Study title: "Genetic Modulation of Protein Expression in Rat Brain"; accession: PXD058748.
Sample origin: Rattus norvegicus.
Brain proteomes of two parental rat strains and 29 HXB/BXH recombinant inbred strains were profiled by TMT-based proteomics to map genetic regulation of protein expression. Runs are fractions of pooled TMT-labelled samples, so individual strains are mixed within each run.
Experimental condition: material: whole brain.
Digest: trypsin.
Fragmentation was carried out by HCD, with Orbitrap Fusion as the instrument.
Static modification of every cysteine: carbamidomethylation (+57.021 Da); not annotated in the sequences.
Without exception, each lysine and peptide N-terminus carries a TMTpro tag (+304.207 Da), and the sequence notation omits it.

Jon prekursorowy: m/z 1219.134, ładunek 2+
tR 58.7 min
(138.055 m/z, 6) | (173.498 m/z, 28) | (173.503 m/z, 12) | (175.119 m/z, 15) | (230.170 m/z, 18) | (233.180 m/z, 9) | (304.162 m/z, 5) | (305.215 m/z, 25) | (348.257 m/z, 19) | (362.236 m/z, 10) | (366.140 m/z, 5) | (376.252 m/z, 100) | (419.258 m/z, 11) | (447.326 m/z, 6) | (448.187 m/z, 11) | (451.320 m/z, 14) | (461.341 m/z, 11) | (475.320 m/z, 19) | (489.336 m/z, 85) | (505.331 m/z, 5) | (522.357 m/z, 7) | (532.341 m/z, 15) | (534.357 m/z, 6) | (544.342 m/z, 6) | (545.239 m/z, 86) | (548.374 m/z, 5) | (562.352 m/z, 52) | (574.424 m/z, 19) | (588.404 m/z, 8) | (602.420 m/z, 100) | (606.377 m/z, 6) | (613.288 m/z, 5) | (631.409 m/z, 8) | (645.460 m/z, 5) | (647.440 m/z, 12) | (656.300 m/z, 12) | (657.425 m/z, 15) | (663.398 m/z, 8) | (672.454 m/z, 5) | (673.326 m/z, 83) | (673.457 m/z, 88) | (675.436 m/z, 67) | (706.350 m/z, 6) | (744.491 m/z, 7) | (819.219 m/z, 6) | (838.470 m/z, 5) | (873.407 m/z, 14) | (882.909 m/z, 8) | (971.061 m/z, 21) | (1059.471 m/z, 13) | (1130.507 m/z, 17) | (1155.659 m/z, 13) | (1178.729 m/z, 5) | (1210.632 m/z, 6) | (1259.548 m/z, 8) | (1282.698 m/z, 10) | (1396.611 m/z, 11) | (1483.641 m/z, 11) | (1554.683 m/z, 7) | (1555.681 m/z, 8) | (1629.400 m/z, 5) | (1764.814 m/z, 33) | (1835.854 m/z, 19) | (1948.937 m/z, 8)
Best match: ALLAPLASHEAGEAEPGSQER - near certain
Monoisotopic mass: 2436.2570 Da
Backbone bonds with an ion: 14 of 20
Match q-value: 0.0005
Precursor neutral mass: 2436.253 Da
Stretches of unproven order: P5-L6, G12-E13, A14-E15, P16-Q19
Peaks accounted for:
b3 602.420
b1 376.252
b4 673.457
b2 489.336
y6 673.326
y17 1764.814
whole tag 305.215
a1 348.257
y18 1835.854
a3 574.424
y11 1130.507
y1 175.119
y8 873.407
y10 1059.471
y6-NH3 656.300
y14 1483.641
a2 461.341
y13 1396.611
y12 1259.548
y15 isotope 1555.681
y19 1948.937
y17++ 882.909
y15 1554.683
p-NH3++ 1210.632
y2 304.162
b9 1178.729
a4 645.460